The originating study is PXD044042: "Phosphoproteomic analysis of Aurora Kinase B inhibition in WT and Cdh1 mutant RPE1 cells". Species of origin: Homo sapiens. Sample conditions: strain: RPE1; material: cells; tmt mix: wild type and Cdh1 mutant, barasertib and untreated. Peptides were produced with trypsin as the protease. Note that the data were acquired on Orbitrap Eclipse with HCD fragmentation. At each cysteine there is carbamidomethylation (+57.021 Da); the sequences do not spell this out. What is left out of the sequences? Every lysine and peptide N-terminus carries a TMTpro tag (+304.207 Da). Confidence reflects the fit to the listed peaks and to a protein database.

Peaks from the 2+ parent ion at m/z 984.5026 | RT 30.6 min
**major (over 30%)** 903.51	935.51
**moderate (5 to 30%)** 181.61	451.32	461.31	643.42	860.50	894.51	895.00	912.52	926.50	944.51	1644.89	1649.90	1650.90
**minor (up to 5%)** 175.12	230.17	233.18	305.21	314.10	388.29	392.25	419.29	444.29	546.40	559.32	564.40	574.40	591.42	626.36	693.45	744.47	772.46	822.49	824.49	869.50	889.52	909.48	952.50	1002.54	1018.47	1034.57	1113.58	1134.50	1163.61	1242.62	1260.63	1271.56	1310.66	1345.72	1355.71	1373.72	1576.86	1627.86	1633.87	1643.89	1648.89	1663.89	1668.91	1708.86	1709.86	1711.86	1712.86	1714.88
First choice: RIS[Phospho]EM[Oxidation]EEELK - firm
Mods: phosphorylation on S3 and oxidation on M5; Calculated mass: 1966.9932 Da; Precursor mass error: -1.3 ppm; Bond coverage: 6 of 9; Stretches of unproven order: S3-E6
Fragment annotation: 935.51 (p-H3PO4²⁺); 451.32 (y1); 643.42 (b3-H3PO4); 461.31 (b1); 952.50 (p-CH4SO²⁺); 305.21 (intact tag); 772.46 (b4-H3PO4); 564.40 (y2); 546.40 (a2); 574.40 (b2); 1034.57 (y6-CH4SO); 693.45 (y3); 822.49 (y4); 1163.61 (y7-CH4SO)